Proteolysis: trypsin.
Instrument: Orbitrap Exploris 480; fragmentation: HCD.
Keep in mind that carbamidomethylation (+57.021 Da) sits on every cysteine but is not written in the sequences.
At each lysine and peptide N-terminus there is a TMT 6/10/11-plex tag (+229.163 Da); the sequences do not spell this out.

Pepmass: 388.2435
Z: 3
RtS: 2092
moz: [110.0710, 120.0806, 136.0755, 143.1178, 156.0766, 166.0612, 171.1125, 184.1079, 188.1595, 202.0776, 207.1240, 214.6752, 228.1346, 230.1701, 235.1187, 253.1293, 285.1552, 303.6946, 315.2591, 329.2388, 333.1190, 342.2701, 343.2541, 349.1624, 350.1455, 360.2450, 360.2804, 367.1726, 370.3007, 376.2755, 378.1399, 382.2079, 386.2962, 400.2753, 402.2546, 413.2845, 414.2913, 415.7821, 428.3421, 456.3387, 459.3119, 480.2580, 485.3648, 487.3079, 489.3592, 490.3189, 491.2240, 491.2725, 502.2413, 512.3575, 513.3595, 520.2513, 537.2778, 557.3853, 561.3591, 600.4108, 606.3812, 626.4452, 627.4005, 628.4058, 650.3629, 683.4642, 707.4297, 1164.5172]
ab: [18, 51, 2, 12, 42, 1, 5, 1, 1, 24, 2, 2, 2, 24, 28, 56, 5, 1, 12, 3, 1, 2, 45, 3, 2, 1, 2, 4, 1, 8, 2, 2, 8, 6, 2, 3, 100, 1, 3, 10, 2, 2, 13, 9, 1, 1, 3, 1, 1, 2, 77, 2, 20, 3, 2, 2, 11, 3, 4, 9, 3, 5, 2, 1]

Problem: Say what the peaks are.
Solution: y1 (156.0766), y2 (253.1293), y3 (367.1726), y4 (480.2580), y5 (537.2778), y6 (650.3629), b1 (343.2541), b2 (414.2913), b3 (513.3595), b4 (626.4452), b5 (683.4642), y2-H2O (235.1187), y3-H2O (349.1624), y3-NH3 (350.1455), y5-NH3 (520.2513), a1 (315.2591), a2 (386.2962), a3 (485.3648), internal AV-CO (143.1178), internal AV (171.1125), internal LN (228.1346), internal GLN (285.1552), internal GLNP (382.2079), immonium H (110.0710), intact tag (230.1701)

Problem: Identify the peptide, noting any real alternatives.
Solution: IAVLGLNPH
Estimated probability: 0.99
Lower-ranked matches: none close

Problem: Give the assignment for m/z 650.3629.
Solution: That peak, m/z 650.3629, is y6: the last 6 residues (LGLNPH), charge 1+.

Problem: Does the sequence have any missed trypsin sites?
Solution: Zero.

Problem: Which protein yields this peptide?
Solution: 4-hydroxythreonine-4-phosphate dehydrogenase PdxA (pdxA, A0AAD1DVW7, Chryseobacterium indologenes), residues 206 to 214; the same sequence is also encoded elsewhere (other genes: 3).

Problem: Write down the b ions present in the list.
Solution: b1, b2, b3, b4 and b5.